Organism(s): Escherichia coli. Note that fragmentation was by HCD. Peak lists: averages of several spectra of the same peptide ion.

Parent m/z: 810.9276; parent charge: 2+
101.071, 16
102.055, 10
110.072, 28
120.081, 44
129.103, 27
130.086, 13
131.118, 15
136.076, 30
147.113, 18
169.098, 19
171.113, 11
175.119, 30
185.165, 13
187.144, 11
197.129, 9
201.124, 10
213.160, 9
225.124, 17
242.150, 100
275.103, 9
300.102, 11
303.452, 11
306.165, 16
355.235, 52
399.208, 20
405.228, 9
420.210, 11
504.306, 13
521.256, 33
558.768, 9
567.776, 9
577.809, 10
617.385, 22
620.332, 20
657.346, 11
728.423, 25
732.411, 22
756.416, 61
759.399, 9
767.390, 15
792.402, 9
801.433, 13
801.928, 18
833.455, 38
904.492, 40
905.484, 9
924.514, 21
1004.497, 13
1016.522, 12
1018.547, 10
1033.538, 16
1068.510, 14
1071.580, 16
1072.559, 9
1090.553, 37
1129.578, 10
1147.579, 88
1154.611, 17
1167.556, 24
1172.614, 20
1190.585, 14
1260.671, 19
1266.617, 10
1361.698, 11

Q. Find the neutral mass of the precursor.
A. Evaluating 2 × (m/z − 1.00728) gives 1619.841 Da.

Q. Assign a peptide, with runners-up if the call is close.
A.
  IQLVGDDLFVTNTK(+58.01) (confident, 99%)

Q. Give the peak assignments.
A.
y2: 306.165
y3: 420.210
y4: 521.256
y5: 620.332
y6: 767.390
y10: 1167.556
y11: 1266.617
b2: 242.150
b3: 355.235
y12-18: 1361.698
b2-17: 225.124
precursor-18^2: 801.928
Imm-Q: 101.071
Imm-F: 120.081

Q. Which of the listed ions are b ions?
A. b2 and b3.

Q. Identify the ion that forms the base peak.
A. The identity of the m/z 242.150 peak is b2: the first 2 residues (IQ), charge 1+.